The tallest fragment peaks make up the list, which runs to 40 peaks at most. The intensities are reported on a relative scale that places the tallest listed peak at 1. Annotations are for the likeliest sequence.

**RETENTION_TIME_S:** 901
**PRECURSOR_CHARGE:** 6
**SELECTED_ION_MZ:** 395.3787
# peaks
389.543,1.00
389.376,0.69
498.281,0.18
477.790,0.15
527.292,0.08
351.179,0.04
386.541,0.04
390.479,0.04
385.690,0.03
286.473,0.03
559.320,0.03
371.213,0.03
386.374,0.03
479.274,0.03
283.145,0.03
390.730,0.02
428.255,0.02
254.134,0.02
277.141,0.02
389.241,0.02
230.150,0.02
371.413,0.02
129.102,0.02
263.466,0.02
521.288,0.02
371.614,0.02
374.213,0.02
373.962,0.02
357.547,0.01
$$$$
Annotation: 479.274 (y12 3+), 498.281 (y13 3+), 527.292 (y14 3+), 351.179 (b5 2+), 263.466 (b6 3+), 385.690 (b6-H2O 2+)
Ranked matches:
1) RVRC[Carbamidomethyl]ESSGAM[Oxidation]VPKDKAIKRY (prob. 25%)
2) something unlisted (prob. 75%)
Precursor neutral mass: 2366.229 Da

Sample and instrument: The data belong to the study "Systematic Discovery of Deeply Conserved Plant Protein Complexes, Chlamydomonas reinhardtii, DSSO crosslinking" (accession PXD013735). The sample derives from Chlamydomonas reinhardtii. The sample: run type: fraction series; strain: UTEX 90; material: whole-cell native extract; treatment: DSSO crosslinking (0.5 mM, 1 hour); extract: size exclusion chromatography fraction of native extract; fraction: SEC fraction 14. enzyme=chymotrypsin. The measurements used Orbitrap Fusion Lumos as the mass spectrometer and CID for fragmentation.